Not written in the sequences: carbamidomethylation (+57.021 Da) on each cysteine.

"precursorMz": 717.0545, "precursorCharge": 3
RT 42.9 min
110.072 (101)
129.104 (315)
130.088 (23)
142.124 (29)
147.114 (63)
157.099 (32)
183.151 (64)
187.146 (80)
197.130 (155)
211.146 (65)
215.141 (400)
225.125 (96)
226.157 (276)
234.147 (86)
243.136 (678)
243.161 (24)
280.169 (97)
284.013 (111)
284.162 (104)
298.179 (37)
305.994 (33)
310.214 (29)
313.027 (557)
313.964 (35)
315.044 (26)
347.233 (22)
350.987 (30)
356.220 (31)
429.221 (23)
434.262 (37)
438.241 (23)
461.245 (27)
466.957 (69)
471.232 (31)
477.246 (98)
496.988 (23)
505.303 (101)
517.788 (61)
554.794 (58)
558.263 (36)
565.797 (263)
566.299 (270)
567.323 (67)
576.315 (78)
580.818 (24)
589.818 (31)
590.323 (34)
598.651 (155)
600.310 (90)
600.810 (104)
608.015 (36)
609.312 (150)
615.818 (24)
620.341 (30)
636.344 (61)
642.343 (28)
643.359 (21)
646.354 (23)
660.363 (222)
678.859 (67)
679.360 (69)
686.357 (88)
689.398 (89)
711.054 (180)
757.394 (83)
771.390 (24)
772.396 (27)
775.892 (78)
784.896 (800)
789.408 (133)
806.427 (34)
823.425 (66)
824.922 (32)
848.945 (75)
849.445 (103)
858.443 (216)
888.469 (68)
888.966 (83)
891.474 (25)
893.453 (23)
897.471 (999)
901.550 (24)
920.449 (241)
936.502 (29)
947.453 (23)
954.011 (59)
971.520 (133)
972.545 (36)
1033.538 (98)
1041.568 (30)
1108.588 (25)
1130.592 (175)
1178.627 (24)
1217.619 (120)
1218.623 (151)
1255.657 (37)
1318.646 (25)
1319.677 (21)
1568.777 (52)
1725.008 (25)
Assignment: ELIPKPDTFHLTHDASLSK
Probability: 0.99
Other possibilities: -
Modifications: none | Calculated mass: 2148.1215 Da | Precursor mass error: +9.4 ppm | Species: Homo sapiens | Stretches of unproven order: E1-L2, P6-D7
Explained peaks:
897.471  y16^2
784.896  y14^2
243.136  b2
215.141  a2
129.104  y1-H2O
226.157  int PK
858.443  y8
711.054  p-H2O^3
598.651  y16^3
971.520  y9
849.445  b15-H2O^2
505.303  y5
110.072  H immonium
225.125  b2-H2O
686.357  int PKPDTF
234.147  y2
757.394  y7
888.966  y16-NH3^2
775.892  y14-H2O^2
848.945  y15^2
679.360  y12^2 isotope
888.469  y16-H2O^2
678.859  y12^2
211.146  int IP
183.151  int IP-CO
147.114  y1
636.344  y17^3
954.011  y17^2
554.794  y10^2
1568.777  y14
1255.657  y11
434.262  y4
590.323  b10^2 isotope
356.220  b3
589.818  b10^2
1041.568  b9
620.341  y6
1108.588  y10
580.818  b10-H2O^2
1178.627  b10
893.453  b16-NH3^2
646.354  b11^2
130.088  y1-NH3
438.241  int PKPD
347.233  y3

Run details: The sample under study is from Homo sapiens. Protein cleavage by trypsin. The fragments were produced by HCD.